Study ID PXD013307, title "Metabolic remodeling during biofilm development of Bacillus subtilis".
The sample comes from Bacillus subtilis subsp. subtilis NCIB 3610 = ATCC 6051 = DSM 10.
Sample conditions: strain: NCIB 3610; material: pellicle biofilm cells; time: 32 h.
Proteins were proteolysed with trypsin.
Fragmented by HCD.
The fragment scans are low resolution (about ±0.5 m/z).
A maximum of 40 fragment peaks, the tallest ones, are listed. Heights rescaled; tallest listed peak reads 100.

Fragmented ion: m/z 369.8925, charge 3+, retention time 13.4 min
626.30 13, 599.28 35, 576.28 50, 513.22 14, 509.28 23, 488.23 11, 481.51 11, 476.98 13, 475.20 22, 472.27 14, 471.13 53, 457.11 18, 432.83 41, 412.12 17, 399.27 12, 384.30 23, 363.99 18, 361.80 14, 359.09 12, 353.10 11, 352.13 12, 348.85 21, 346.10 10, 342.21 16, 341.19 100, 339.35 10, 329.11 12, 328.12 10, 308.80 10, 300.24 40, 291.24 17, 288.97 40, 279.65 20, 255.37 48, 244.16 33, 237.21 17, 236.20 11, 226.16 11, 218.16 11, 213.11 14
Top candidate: RKADKPAPPK
Assignment confidence: confident
Precursor error: -0.3 ppm
Matched intensity: 59%
Bonds covered: 6 of 9
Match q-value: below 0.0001
From protein: Spore coat protein O (cotO, O31622)
Observed mass: 1106.656 Da
Assignments: b4++ 236.20; y2 244.16; y5++ 255.37; b8+++ 288.97; b5++ 300.24; y3 341.19; b6++ 348.85; p-H2O+++ 363.99; b7++ 384.30; y4 or y8++ 412.12; b8++ 432.83; b4 471.13; b4 13C 472.27; b9++ 481.51; y5 509.28; b5 599.28